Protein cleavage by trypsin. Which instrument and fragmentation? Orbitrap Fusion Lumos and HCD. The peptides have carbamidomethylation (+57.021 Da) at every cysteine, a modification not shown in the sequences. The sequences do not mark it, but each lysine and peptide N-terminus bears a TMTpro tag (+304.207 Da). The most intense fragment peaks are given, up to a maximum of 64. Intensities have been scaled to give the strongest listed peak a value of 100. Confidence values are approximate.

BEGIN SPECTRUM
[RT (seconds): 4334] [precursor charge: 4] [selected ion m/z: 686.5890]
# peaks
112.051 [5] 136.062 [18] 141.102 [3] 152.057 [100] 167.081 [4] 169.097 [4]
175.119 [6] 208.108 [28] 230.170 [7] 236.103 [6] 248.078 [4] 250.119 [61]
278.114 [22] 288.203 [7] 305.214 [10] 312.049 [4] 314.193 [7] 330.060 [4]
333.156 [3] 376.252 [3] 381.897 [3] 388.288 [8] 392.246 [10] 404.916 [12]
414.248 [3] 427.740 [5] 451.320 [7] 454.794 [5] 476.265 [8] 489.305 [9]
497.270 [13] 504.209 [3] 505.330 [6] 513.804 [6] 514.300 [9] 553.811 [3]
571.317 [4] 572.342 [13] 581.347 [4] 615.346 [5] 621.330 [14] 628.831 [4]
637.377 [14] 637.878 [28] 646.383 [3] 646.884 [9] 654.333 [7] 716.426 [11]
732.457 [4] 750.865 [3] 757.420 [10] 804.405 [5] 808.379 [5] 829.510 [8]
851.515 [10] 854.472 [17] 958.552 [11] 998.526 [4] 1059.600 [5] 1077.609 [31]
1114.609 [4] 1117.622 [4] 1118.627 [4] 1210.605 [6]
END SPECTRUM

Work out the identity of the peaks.
ion	m/z
y8	854.472
b6-H3PO4++	621.330
y4-NH3	497.270
cleaved tag	305.214
y7	757.420
y4	514.300
b4-H3PO4++	489.305
y2	288.203
y13++	654.333
y1	175.119
y12	1210.605
b3++	454.794
y8++	427.740
y5	615.346
y10	998.526

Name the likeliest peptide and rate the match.
1) GNKS[+79.9663]PS[+79.9663]PPPDGSPAATPEIR	0.99

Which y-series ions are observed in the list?
y1, y2, y4, y5, y7, y8, y10, y12 and y13.

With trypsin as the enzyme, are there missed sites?
The enzyme failed to cut after K3, giving a count of 1.

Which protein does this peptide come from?
Myc box-dependent-interacting protein 1 (Bin1, O08539), residues 293 to 312.